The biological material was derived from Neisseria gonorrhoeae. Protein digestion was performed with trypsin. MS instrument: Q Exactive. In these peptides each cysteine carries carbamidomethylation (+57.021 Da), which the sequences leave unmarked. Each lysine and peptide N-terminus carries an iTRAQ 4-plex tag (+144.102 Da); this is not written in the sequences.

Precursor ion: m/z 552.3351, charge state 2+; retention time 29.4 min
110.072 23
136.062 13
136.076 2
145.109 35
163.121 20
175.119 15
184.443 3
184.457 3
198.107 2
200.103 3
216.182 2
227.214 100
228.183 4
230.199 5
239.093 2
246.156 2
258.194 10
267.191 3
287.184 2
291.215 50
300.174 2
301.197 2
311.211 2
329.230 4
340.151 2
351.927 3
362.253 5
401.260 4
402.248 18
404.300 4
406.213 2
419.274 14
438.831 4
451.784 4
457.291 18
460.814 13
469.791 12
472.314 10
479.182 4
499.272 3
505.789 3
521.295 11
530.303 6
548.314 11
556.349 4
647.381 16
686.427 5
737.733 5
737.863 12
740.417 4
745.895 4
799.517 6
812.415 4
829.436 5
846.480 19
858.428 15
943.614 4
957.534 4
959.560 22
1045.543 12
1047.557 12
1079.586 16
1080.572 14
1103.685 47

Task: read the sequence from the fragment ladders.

Precursor at m/z 552.3351 and 2+, hence neutral mass 1102.656 Da.

The y-ion series, read from the C-terminus, with a start of 19.018 (water plus a proton):
y1 291.215: +272.197 = K(+144.10)
y2 419.274: +128.059 = Q
y3 548.314: +129.040 = E
y4 647.381: +99.067 = V
y6 846.480: +199.099 = a gap, perhaps A + Q
The last y ion falls 257.18 short of MH+, which corresponds to L/I with the terminal +144.10

b ladder (N-terminus first), start = proton (1.007):
b1 258.194: +257.187 = L/I with the terminal +144.10
b2 329.230: +71.036 = A
b3 457.291: +128.061 = Q

The spectrum is assigned to LAQVEQK, calculated mass 1102.659 Da. The steps do not tell L from I, so the letters chosen there are not shown by the ladders.

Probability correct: 99%
Explained peaks: 291.215 [y1] | 145.109 [whole tag] | 846.480 [y6] | 457.291 [b3] | 402.248 [y2-NH3] | 647.381 [y4] | 419.274 [y2] | 548.314 [y3] | 258.194 [b1] | 530.303 [y3-H2O] | 230.199 [a1] | 329.230 [b2] | 401.260 [y2-H2O]